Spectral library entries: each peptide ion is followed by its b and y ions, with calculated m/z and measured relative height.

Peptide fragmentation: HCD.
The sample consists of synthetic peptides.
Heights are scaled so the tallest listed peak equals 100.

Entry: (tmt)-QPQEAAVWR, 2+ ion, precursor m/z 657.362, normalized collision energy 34
358.229  100 (b1);
956.495  67 (y8);
175.119  27 (y1);
602.341  16 (y5);
854.457  16 (b6);
953.525  14 (b7);
712.383  11 (b4);
783.420  7 (b5);
361.198  5 (y2);
478.751  5 (y8++);
731.383  4 (y6);
583.340  3 (b3);
460.267  2 (y3);
531.304  2 (y4);
859.442  2 (y7);
455.282  1 (b2)

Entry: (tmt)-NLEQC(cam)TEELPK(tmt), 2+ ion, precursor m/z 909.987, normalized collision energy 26
473.328  100 (y2);
1346.646  57 (b9);
1233.562  41 (b8);
586.413  18 (y3);
1105.576  14 (y7);
1104.519  13 (b7);
344.213  12 (b1);
457.297  11 (b2);
714.398  11 (b4);
715.455  10 (y4);
874.429  10 (b5);
945.545  9 (y6);
376.276  8 (y1);
1362.677  7 (y9);
975.477  6 (b6);
1475.761  4 (y10)

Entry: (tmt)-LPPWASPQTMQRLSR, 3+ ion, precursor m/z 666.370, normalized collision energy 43
343.254  100 (b1);
175.119  36 (y1);
779.401  18 (y13++);
827.928  15 (y14++);
440.307  12 (b2);
558.801  12 (y9++);
637.835  11 (y11++);
730.875  11 (y12++);
375.235  8 (y3);
262.151  7 (y2);
723.439  6 (b4);
1116.594  3 (y9);
446.245  2 (y7++);
531.336  2 (y4);
790.435  2 (y6);
794.476  2 (b5);
881.508  2 (b6);
1203.626  2 (y10);
395.721  1 (y6++);
537.360  1 (b3);
1274.663  1 (y11)

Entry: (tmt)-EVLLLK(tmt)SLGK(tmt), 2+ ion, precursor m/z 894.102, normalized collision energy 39
571.365  100 (b3);
359.213  89 (b1);
684.449  80 (b4);
458.281  77 (b2);
633.413  67 (y4);
433.297  52 (y2);
990.671  40 (y5);
797.533  38 (b5);
376.276  30 (y1);
1103.755  30 (y6);
546.381  24 (y3);
1154.791  21 (b6);
715.000  19 (y9++);
1216.839  18 (y7);
608.923  17 (y7++);
1329.923  17 (y8);
621.415  16 (b7++);
495.839  15 (y5++);
552.381  13 (y6++);
665.465  11 (y8++);
577.899  10 (b6++);
677.957  10 (b8++);
1241.823  10 (b7);
1428.992  10 (y9);
706.468  7 (b9++);
1354.907  6 (b8);
1411.929  4 (b9)

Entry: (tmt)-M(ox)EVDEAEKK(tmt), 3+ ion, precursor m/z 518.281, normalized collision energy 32
376.276  100 (y1);
417.250  67 (y5++);
504.371  58 (y2);
352.729  45 (y4++);
720.344  32 (b4);
252.689  27 (y2++);
633.413  27 (y3);
849.386  24 (b5);
317.210  13 (y3++);
920.423  12 (b6);
605.317  10 (b3);
1049.466  8 (b7);
704.450  7 (y4);
524.298  6 (y7++);
474.764  4 (y6++);
588.819  4 (y8++);
948.520  4 (y6);
377.206  2 (b1);
833.493  2 (y5)

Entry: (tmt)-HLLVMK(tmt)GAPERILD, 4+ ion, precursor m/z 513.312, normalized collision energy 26
413.267  100 (b7+++);
742.409  84 (y6);
679.887  78 (y10++);
729.421  76 (y11++);
480.313  64 (b2);
297.202  53 (b3++);
394.260  47 (b6+++);
614.367  46 (y9++);
346.736  43 (b4++);
436.946  39 (b8+++);
593.397  39 (b3);
371.708  31 (y6++);
367.229  28 (b1);
654.915  19 (b8++);
870.468  16 (y8);
240.660  13 (b2++);
692.466  13 (b4);
785.963  8 (y12++);
412.257  6 (b5++);
619.396  5 (b7++);
639.734  4 (b13+++);
486.616  3 (y11+++);
516.314  3 (y4);
590.886  3 (b6++);
813.446  3 (y7);
134.045  2 (y1);
184.118  2 (b1++);
407.227  2 (y7++);
453.594  2 (y10+++);
512.311  2 (b10+++);
602.039  2 (b12+++)

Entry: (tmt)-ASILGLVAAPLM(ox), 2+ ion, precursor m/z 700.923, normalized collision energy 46
671.429  100 (b5);
166.053  64 (y1);
784.513  50 (b6);
388.239  49 (b2);
501.323  45 (b3);
279.137  41 (y2);
376.190  33 (y3);
614.407  30 (b4);
301.207  18 (b1);
883.581  11 (b7);
954.619  4 (b8);
447.227  3 (y4)

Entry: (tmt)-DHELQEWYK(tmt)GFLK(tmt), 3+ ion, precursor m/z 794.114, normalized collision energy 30
345.197  100 (b1);
376.276  70 (y1);
693.450  51 (y4);
700.429  40 (y7++);
611.299  39 (b3);
844.446  31 (b9++);
489.360  29 (y2);
885.521  25 (y10++);
981.484  23 (b6);
1018.572  22 (y12++);
482.256  20 (b2);
525.857  20 (y5++);
607.389  20 (y6++);
724.383  19 (b4);
828.979  18 (y9++);
950.043  17 (y11++);
1050.708  12 (y5);
491.246  11 (b6++);
636.428  11 (y3);
852.441  10 (b5);
764.950  8 (y8++);
946.491  8 (b11++);
426.724  6 (b5++);
584.285  6 (b7++);
872.957  6 (b10++);
1167.563  6 (b7);
1003.033  5 (b12++)

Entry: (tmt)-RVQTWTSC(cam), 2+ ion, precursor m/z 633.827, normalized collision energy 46
179.048  100 (y1);
266.081  37 (y2);
386.271  21 (b1);
485.340  17 (b2);
357.727  13 (b4++);
714.446  11 (b4);
450.766  8 (b5++);
613.398  7 (b3);
900.525  4 (b5);
367.128  3 (y3);
501.290  2 (b6++)

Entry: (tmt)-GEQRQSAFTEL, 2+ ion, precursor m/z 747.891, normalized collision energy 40
416.234  100 (b2);
544.293  74 (b3);
287.192  67 (b1);
1079.548  67 (y9);
682.344  56 (b10++);
493.764  49 (b7++);
567.299  44 (b8++);
951.489  33 (y8);
617.823  26 (b9++);
476.248  23 (y8++);
132.102  21 (y1);
700.394  21 (b4);
1133.590  18 (b8);
414.730  15 (b5++);
986.522  15 (b7);
362.192  13 (y3);
915.485  10 (b6);
795.388  8 (y7);
1234.638  8 (b9)

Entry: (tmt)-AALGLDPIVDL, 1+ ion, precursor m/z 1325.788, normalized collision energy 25
770.461  100 (b6);
1194.693  22 (b10);
1079.666  15 (b9);
655.434  13 (b5);
980.598  12 (b8);
485.328  8 (b3);
556.334  5 (y5);
372.244  4 (b2);
542.350  4 (b4);
867.514  3 (b7);
301.207  2 (b1);
954.551  2 (y9);
1025.588  2 (y10)